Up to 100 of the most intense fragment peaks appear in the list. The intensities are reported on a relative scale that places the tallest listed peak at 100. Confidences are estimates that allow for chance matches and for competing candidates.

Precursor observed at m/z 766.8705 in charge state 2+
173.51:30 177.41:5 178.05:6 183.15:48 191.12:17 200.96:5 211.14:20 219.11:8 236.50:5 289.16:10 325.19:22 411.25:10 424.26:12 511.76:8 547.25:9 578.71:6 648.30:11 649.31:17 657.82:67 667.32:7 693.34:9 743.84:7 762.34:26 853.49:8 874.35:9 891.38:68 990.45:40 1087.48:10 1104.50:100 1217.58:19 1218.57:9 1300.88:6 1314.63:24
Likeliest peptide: FAPINVENTEENR (confidence 99%)
Modified residues: none
Explained intensity: 81%
Taxon: Mytilus edulis
Precursor neutral mass: 1531.726 Da
Residues whose order the peaks leave open: N12-R13
Fragment annotation: {"y9": 1104.50, "y7": 891.38, "y11^2": 657.82, "int. PI-CO": 183.15, "y8": 990.45, "y6": 762.34, "y11": 1314.63, "int. PIN": 325.19, "int. PI": 211.14, "y10": 1217.58, "a2": 191.12, "y11-NH3^2": 649.31, "y5": 648.30, "y9-NH3": 1087.48, "y2": 289.16, "y7-NH3": 874.35, "y12^2": 693.34, "y4": 547.25, "b2": 219.11}

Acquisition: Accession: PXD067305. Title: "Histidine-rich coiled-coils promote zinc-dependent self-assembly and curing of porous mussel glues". Sample source (organism): Mytilus edulis. Digestion was done with trypsin. The data come from Orbitrap Fusion.